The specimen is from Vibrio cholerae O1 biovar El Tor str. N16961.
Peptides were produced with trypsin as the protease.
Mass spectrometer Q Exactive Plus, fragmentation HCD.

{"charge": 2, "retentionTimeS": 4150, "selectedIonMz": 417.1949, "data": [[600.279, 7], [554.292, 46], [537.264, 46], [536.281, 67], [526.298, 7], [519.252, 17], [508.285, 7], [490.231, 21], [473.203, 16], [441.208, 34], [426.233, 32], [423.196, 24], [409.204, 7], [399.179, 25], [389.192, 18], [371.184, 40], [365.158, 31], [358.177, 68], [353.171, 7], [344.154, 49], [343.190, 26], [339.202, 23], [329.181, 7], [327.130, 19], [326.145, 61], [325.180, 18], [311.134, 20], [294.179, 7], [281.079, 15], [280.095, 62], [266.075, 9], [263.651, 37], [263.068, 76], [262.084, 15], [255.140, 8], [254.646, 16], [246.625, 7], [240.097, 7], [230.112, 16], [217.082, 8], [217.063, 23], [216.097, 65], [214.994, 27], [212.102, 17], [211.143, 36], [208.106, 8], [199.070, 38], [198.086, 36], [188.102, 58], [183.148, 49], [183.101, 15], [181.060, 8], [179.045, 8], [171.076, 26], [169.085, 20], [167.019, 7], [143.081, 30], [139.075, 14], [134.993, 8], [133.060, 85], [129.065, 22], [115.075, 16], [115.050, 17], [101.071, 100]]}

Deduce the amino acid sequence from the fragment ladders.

The precursor at m/z 417.1949 with charge 2+ has a neutral mass of 832.375 Da.

Series: y; read from: C-terminus; start: water plus a proton (19.018):
y1 133.060: +114.042 = N
y2 280.095: +147.035 = M(+15.99)
y4 490.231: +210.136 = a gap that may be L/I + P (this step gives no order)
Step from the last y ion to MH+: 343.15 = an open gap

Take a proton (1.007) as the start and read the b series from the N-terminus:
b2 216.097: +215.090 = a gap that may be N + T, or Q + S (this step gives no order)
b3 344.154: +128.057 = Q
b4 441.208: +97.054 = P
b5 554.292: +113.084 = L/I
The last b ion falls 261.08 short of MH+ minus water, which corresponds to a gap that may be M(+15.99) + N (this step gives no order)

From these steps alone: {215.090}QPLM[Oxidation]N. L = Leu or Ile.

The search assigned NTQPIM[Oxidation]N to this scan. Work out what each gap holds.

215.090 = NT (calculated 215.091)
Total: 832.375 Da calculated, 832.375 Da from the precursor.

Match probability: 0.99
Peak identities: immonium Q (101.071), y1-18 (115.050), y1 (133.060), internal PI-28 (183.148), a2 (188.102), b2-18 (198.086), b2-17 (199.070), internal PI (211.143), internal TQ-18 (212.102), b2 (216.097), internal TQ (230.112), y2-18 (262.084), y2-17 (263.068), y2 (280.095), b3-18 (326.145), b3-17 (327.130), y3-64 (329.181), internal QPI (339.202), b3 (344.154), internal PIM[Oxidation] (358.177), b4-18 (423.196), y4-64 (426.233), b4 (441.208), y4-17 (473.203), y4 (490.231), a5 (526.298), b5-18 (536.281), b5-17 (537.264), b5 (554.292)